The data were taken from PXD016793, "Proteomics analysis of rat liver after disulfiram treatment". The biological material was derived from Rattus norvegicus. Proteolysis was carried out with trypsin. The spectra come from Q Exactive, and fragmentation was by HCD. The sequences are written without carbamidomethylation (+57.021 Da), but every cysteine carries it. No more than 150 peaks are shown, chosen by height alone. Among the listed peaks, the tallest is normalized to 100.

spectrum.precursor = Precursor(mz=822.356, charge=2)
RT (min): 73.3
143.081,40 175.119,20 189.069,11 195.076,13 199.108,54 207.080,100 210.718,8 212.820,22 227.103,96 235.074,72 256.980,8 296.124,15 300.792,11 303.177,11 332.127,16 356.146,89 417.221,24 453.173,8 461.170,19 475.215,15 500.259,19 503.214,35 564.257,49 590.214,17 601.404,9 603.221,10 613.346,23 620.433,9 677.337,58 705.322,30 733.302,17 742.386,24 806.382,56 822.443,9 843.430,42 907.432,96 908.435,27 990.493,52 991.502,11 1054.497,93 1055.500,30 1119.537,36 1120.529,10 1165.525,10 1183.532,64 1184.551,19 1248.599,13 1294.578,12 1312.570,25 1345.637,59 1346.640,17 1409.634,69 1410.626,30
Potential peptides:
#1 M(ox)SPEEFTEIM(ox)NQR (confidence 99%)
Share of listed intensity explained: 83% | Bond coverage: 11 of 12 | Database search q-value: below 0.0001 | From protein: Hydroxymethylglutaryl-CoA synthase, mitochondrial (Hmgcs2, P22791) | Location: 455-467 | Taxon: Rattus norvegicus | Precursor neutral mass: 1642.697 Da | Order not fixed by the main ion series: M1-S2
Interpreted peaks:
  175.119 y1
  199.108 internal PE-CO
  207.080 a2
  227.103 internal PE
  235.074 b2
  303.177 y2
  332.127 b3
  356.146 internal PEE
  417.221 y3
  461.170 b4
  500.259 y4-CH4SO
  503.214 internal PEEF
  564.257 y4
  590.214 b5
  613.346 y5-CH4SO
  677.337 y5
  705.322 y11^2
  733.302 internal PEEFTE
  742.386 y6-CH4SO
  806.382 y6
  843.430 y7-CH4SO
  907.432 y7
  908.435 y7 13C
  1054.497 y8
  1055.500 y8 13C
  1119.537 y9-CH4SO
  1165.525 y9-H2O
  1183.532 y9
  1294.578 y10-H2O
  1312.570 y10
  1345.637 y11-CH4SO
  1346.640 y11-CH4SO 13C
  1409.634 y11
  1410.626 y11 13C